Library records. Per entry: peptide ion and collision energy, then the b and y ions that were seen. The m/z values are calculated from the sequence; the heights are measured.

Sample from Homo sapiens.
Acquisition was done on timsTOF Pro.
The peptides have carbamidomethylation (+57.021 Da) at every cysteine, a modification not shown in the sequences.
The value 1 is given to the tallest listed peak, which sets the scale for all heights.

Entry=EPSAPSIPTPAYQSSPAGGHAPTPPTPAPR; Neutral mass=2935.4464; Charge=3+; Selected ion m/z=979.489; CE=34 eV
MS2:
(385.172 m/z, 0.57) b4
(682.341 m/z, 0.72) b7
(712.376 m/z, 0.61) y15 2+
(933.515 m/z, 0.33) y9
(980.487 m/z, 1.00) y20 2+
(1128.064 m/z, 0.38) y23 2+
(1276.648 m/z, 0.55) y26 2+
//

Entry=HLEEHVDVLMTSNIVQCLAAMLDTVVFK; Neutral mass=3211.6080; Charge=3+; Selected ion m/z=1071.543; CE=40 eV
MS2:
(393.250 m/z, 0.51) y3
(492.318 m/z, 0.78) y4
(646.294 m/z, 0.47) b5
(708.393 m/z, 1.00) y6
(748.386 m/z, 0.67) y13 2+
(753.356 m/z, 0.39) b13 2+
(797.920 m/z, 0.63) y14 2+
(809.898 m/z, 0.92) b14 2+
(859.433 m/z, 0.14) b15 2+
(923.462 m/z, 0.46) b16 2+
(952.517 m/z, 0.21) y8
(1003.477 m/z, 0.10) b17 2+
(1023.554 m/z, 0.41) y9
(1072.542 m/z, 0.98) b9
(1094.591 m/z, 0.60) y10
(1095.538 m/z, 0.42) b19 2+
(1131.056 m/z, 0.48) b20 2+
(1203.583 m/z, 0.34) b10
(1207.676 m/z, 0.10) y11
(1253.119 m/z, 0.61) b22 2+
(1304.630 m/z, 0.24) b11
(1367.706 m/z, 0.59) y12
(1460.224 m/z, 0.24) b26 2+
(1495.765 m/z, 0.39) y13
(1618.789 m/z, 0.10) b14
//

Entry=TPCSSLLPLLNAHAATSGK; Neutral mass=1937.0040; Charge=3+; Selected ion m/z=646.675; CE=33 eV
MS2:
(291.166 m/z, 0.40) y3
(359.138 m/z, 0.73) b3
(392.214 m/z, 0.33) y4
(428.717 m/z, 0.75) y9 2+
(463.251 m/z, 1.00) y5
(533.202 m/z, 0.52) b5
(534.288 m/z, 0.75) y6
(541.801 m/z, 0.81) y11 2+
(590.328 m/z, 0.80) y12 2+
(646.286 m/z, 0.50) b6
(646.870 m/z, 0.13) y13 2+
(671.347 m/z, 0.52) y7
(738.387 m/z, 0.47) b14 2+
(742.384 m/z, 0.21) y8
(746.928 m/z, 0.50) y15 2+
(759.371 m/z, 0.54) b7
(790.444 m/z, 0.82) y16 2+
(856.423 m/z, 0.09) b8
(856.427 m/z, 0.88) y9
(870.459 m/z, 0.37) y17 2+
(896.457 m/z, 0.52) b18 2+
(969.507 m/z, 0.19) b9
(969.511 m/z, 0.50) y10
(1082.591 m/z, 0.21) b10
(1082.595 m/z, 0.49) y11
(1179.648 m/z, 0.47) y12
//

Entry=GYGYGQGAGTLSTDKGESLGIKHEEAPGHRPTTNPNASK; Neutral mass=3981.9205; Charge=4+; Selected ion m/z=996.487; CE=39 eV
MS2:
(441.177 m/z, 0.43) b4
(498.198 m/z, 0.60) b5
(929.469 m/z, 0.45) y9
(985.993 m/z, 0.72) y18 2+
(1264.136 m/z, 1.00) y24 2+
//